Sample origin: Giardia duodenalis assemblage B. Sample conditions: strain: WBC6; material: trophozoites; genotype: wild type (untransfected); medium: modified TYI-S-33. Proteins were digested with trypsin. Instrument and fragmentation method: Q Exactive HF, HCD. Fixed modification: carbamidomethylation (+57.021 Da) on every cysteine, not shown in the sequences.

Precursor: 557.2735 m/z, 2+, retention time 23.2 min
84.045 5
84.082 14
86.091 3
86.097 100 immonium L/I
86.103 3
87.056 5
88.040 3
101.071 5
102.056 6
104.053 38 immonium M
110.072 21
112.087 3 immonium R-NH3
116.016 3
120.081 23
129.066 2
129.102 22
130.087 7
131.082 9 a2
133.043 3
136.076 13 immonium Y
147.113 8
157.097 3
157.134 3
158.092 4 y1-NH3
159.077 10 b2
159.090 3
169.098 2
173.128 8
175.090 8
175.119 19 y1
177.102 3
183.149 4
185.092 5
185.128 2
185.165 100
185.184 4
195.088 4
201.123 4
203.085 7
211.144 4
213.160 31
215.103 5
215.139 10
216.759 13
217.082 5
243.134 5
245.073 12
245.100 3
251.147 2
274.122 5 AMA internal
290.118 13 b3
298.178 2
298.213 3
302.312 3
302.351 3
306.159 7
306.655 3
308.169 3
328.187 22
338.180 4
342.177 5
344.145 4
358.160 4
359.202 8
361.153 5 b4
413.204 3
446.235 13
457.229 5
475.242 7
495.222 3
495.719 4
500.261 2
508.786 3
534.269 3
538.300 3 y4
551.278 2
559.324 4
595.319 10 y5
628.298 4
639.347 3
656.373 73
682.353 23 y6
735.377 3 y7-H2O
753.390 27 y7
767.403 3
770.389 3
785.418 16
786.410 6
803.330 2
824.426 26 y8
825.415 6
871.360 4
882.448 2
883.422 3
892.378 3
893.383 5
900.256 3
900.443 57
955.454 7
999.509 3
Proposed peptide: SAMAASGSYLR
Match probability: 0.99
Modifications: none
Chemical formula: C46H76N14O16S
Calculated mass: 1112.5284 Da
Mass error: +3.6 ppm
Bond coverage: 7 of 10
Precursor neutral mass: 1112.532 Da
Order not fixed by the main ion series: S1-A2, S8-L10
Further peaks fit a co-eluting peptide: LVDEPISPSR/2 at m/z 556.80, with 213.160 (b2), 328.187 (b3), 359.202 (y3), 446.235 (y4), 457.229 (b4), 559.324 (y5), 656.373 (y6), 785.418 (y7), 900.443 (y8), 999.509 (y9)